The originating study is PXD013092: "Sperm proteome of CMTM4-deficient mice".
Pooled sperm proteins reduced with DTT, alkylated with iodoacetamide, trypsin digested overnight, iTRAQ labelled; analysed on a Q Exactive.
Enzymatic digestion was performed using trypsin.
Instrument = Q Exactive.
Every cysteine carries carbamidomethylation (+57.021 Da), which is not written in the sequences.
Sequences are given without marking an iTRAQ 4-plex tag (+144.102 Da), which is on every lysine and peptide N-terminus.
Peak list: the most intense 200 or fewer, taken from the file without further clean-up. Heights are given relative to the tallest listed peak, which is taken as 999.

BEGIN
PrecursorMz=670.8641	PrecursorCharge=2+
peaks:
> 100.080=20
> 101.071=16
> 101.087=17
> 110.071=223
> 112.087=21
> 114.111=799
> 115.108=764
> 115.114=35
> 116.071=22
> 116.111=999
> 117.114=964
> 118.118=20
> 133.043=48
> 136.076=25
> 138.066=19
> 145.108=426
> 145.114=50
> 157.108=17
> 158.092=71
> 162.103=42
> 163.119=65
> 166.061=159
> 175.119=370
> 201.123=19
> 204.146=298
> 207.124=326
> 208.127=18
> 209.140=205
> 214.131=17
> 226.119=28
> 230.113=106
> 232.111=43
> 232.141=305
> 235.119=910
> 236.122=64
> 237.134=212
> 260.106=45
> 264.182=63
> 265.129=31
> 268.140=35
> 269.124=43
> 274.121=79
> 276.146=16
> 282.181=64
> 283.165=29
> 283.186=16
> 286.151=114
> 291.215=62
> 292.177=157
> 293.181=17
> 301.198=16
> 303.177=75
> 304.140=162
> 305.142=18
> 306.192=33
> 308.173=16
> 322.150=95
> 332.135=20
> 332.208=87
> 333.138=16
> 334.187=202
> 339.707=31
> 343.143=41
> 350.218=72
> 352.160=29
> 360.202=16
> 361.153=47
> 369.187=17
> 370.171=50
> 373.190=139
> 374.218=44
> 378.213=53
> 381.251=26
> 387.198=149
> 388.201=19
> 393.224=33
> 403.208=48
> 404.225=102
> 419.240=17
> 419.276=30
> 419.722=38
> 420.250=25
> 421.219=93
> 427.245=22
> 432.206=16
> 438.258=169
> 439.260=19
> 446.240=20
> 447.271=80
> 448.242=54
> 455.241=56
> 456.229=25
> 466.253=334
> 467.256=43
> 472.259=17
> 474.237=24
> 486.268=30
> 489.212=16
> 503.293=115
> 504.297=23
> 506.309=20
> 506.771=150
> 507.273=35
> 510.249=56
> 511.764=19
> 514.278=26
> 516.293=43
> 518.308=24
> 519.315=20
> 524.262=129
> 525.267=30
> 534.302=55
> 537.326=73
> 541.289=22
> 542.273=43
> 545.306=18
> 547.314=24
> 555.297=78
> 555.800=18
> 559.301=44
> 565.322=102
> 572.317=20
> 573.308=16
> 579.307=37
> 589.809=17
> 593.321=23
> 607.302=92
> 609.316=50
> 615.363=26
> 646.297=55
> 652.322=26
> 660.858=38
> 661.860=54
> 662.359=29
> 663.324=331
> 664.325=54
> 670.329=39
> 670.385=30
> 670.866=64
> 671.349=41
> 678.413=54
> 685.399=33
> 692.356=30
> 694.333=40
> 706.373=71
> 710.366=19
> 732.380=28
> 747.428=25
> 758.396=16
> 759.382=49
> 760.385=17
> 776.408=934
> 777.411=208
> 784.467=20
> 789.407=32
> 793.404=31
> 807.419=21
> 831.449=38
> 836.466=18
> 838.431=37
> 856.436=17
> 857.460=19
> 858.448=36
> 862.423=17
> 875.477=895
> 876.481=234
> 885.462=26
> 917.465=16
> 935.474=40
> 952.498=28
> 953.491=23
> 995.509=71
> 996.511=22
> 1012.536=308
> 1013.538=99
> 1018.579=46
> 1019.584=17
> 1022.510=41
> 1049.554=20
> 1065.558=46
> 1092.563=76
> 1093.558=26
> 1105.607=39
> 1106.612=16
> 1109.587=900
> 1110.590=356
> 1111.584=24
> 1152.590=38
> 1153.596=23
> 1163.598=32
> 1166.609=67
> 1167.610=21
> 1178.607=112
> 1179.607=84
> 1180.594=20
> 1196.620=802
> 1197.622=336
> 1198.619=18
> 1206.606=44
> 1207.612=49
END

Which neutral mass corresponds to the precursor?
First m/z − 1.00728, then × 2: 1339.714 Da.

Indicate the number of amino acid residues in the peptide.
Length: 10 residues.

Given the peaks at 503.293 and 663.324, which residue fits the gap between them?
That is a gap of 160.031, so it matches cysteine (C) with carbamidomethylation (residue mass 160.031).

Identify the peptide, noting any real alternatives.
- SPHVLCVTQR - 0.99

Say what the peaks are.
101.07 = immonium Q, 110.07 = immonium H, 112.09 = immonium R-NH3, 114.11 = reporter ion, 115.11 = reporter ion, 115.11 = reporter ion, 116.11 = reporter ion, 117.11 = reporter ion, 118.12 = reporter ion M+1, 133.04 = immonium C(cam), 145.11 = intact tag, 157.11 = y1-H2O+, 158.09 = y1-NH3+, 175.12 = y1+, 201.12 = VT internal, 204.15 = a1+, 207.12 = PH-CO internal, 208.13 = PH-CO internal M+1, 209.14 = HV-CO internal, 230.11 = TQ internal, 232.11 = CV-CO internal, 232.14 = b1+, 235.12 = PH internal, 236.12 = PH internal M+1, 237.13 = HV internal, 260.11 = CV internal, 274.12 = LC internal, 286.15 = y2-NH3+, 301.20 = a2+, 303.18 = y2+, 334.19 = PHV internal, 339.71 = b5++, 343.14 = CVT-H2O internal, 350.22 = HVL internal, 361.15 = CVT internal, 373.19 = VLC internal, 387.20 = y3-NH3+, 388.20 = y3-NH3+ M+1, 404.23 = y3+, 419.72 = b6++, 438.26 = a3+, 439.26 = a3+ M+1, 447.27 = PHVL internal, 448.24 = b3-H2O+, 466.25 = b3+, 467.26 = b3+ M+1, 472.26 = VLCV internal, 474.24 = LCVT internal, 486.27 = y4-NH3+, 489.21 = CVTQ internal, 503.29 = y4+, 504.30 = y4+ M+1, 506.77 = y8++, 507.27 = y8++ M+1, 510.25 = HVLC internal, 537.33 = a4+, 547.31 = b4-H2O+, 555.30 = y9++, 555.80 = y9++ M+1, 565.32 = b4+, 607.30 = PHVLC internal, 646.30 = y5-NH3+, 661.86 = p-H2O++, 662.36 = p-H2O++ M+1, 663.32 = y5+, 664.33 = y5+ M+1, 670.87 = p++, 706.37 = PHVLCV internal, 758.40 = y6-H2O+, 759.38 = y6-NH3+, 760.39 = y6-NH3+ M+1, 776.41 = y6+, 777.41 = y6+ M+1, 838.43 = b6+, 857.46 = y7-H2O+, 858.45 = y7-NH3+, 875.48 = y7+, 876.48 = y7+ M+1, 995.51 = y8-NH3+, 996.51 = y8-NH3+ M+1, 1012.54 = y8+, 1013.54 = y8+ M+1, 1092.56 = y9-NH3+, 1093.56 = y9-NH3+ M+1, 1109.59 = y9+, 1110.59 = y9+ M+1, 1111.58 = y9+ M+2, 1166.61 = b9+, 1167.61 = b9+ M+1

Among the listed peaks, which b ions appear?
b1, b3, b4, b5, b6 and b9.

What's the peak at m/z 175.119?
Peak at m/z 175.119, assigned y1+: the last residue (R), charge 1+.

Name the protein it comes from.
Zona pellucida-binding protein 1 (Zpbp, Q62522), residues 80 to 89.